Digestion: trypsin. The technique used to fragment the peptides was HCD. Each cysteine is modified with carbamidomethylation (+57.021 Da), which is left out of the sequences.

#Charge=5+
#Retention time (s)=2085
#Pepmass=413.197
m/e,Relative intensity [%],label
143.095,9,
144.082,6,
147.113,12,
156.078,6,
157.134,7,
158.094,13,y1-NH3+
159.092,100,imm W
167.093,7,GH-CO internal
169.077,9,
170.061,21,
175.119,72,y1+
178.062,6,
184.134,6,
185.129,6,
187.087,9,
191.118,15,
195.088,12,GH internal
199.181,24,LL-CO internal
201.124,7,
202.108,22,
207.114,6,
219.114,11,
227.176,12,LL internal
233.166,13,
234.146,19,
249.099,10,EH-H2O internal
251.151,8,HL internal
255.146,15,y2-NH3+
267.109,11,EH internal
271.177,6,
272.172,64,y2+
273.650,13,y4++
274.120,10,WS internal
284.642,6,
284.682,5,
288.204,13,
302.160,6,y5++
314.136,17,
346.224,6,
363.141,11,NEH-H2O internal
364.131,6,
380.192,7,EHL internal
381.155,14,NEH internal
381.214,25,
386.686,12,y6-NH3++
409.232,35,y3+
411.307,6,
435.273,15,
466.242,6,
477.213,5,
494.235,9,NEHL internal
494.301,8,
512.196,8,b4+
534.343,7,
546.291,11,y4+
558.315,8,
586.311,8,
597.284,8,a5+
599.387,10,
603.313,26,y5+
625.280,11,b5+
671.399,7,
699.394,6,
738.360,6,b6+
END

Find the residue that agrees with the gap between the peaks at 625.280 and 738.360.
The gap amounts to 113.080; the matching residue is leucine or isoleucine (L/I) at residue mass 113.084.

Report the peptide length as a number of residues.
16 amino acid residues.

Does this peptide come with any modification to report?
The answer is no.

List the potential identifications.
MNEHLLFWSDWGHHPR
Assignment confidence: near certain

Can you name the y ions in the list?
y1, y2, y3, y4 and y5.